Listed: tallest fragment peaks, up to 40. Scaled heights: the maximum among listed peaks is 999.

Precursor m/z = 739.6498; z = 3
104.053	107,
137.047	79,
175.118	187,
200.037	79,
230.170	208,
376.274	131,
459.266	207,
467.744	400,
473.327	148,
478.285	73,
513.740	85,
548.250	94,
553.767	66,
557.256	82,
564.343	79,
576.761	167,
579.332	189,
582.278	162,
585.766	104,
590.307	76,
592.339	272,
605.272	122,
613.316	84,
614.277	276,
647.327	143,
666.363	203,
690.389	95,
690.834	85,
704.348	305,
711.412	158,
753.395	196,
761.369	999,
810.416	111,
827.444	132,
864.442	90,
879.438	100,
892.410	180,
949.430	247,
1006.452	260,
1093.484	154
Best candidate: [TMT6plex]-TFTSSGS[Phospho]M[Oxidation]SGGMGGGMGGGIR
Match confidence: near certain, 98%
Alternative assignments: nothing close
Formula: C82[13C]4H143N25[15N]O34PS3
Theoretical neutral mass: 2215.9264 Da
Matched intensity: 57%
Species: Danio rerio
Precursor neutral mass: 2215.928 Da
Order taken from the database: T1-F2, S7-M8, G17-I20
Labelled peaks:
- y1, 175.118
- y5, 459.266
- y6, 590.307
- y7, 647.327
- y8, 704.348
- y9, 761.369
- y10, 892.410
- y11, 949.430
- y12, 1006.452
- y13, 1093.484
- b2, 478.285
- b3, 579.332
- b4, 666.363
- b5, 753.395
- b6, 810.416
- b7-H3PO4, 879.438
- imm. M, 104.053
- intact tag, 230.170

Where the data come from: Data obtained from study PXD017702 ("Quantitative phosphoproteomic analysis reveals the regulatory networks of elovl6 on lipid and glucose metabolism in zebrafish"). The biological material was derived from Danio rerio. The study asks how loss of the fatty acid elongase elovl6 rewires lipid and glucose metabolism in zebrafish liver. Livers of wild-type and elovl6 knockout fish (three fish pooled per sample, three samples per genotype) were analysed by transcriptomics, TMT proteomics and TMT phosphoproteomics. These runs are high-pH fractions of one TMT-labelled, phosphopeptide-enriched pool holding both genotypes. Enzymatic digestion was performed using trypsin. Fragmentation was carried out by HCD, with Q Exactive Plus as the instrument.